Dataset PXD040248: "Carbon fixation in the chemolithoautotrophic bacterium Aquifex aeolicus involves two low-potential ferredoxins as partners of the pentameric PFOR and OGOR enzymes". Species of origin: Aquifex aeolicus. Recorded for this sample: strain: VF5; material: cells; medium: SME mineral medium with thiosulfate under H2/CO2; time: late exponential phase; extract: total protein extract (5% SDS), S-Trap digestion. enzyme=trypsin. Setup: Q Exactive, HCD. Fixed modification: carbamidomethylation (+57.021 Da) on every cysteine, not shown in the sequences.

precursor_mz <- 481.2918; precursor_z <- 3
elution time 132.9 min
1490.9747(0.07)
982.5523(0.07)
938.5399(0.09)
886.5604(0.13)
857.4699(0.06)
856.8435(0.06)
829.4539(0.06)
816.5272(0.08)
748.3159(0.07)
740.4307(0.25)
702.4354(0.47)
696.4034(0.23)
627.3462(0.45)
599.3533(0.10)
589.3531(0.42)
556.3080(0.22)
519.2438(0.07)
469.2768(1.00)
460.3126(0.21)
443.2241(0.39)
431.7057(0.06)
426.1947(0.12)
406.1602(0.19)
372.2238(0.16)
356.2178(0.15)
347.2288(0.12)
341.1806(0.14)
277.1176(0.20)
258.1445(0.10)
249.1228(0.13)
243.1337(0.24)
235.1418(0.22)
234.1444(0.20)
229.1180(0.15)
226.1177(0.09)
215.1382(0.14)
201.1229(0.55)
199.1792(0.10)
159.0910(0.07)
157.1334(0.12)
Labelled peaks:
234.14,y2
347.23,y3
460.31,y4
589.35,y5
702.44,y6
886.56,y8
258.14,b2
443.22,b4
556.31,b5
627.35,b6
740.43,b7
982.55,b9
426.19,b4-NH3
599.35,a6
201.12,LS internal
215.14,LE-CO internal
243.13,LE internal
356.22,LLE internal
Candidates: {"KENAIALLELLSK": "99%"}
Modifications: none
Formula: C65H116N16O20
Calculated mass: 1440.8552 Da
Precursor mass error: -1.1 ppm
Intensity explained: 56%
Backbone bonds with an ion: 9 of 12
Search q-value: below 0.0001
From protein: RNA ligase (aq_1106, O67191)
Position in protein: 310-322